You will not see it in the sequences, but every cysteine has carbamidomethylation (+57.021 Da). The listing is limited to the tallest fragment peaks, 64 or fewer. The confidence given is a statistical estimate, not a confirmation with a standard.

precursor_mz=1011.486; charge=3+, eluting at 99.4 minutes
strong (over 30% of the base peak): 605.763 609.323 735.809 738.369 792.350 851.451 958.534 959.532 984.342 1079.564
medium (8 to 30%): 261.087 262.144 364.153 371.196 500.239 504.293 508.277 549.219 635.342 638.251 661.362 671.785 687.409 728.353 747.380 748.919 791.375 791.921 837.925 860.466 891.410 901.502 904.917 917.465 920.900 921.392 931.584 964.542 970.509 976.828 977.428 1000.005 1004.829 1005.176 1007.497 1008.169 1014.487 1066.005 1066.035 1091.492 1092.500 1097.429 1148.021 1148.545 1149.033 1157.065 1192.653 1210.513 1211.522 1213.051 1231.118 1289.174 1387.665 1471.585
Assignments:
y2: 262.144
y4: 508.277
y5: 609.323
y6: 738.369
y7: 851.451
y8: 964.542
y9: 1079.564
y10: 1192.653
b6: 638.251
b9: 984.342
b10: 1097.429
b10(2+): 549.219
b11: 1210.513
b11(2+): 605.763
b13(2+): 735.809
b14(2+): 792.350
b16(2+): 920.900
b17(2+): 977.428
b19(2+): 1091.492
b20(2+): 1148.021
y14-NH3(2+): 837.925
internal IEQ: 371.196
internal EIEQ: 500.239
b11 isotope: 1211.522
Candidate peptides: {"HNAEADACDLLMEIEQLDLIETFVDK": "99%"}
Modified residues: only the fixed ones | Elemental formula: C130H206N32O47S2 | Theoretical neutral mass: 3031.4155 Da

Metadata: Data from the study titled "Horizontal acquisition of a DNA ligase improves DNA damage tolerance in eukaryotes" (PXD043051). The sample was obtained from Adineta vaga. Sample conditions: material: whole animal soluble protein extract. Digestion protease: trypsin. The peptides were measured on timsTOF Pro.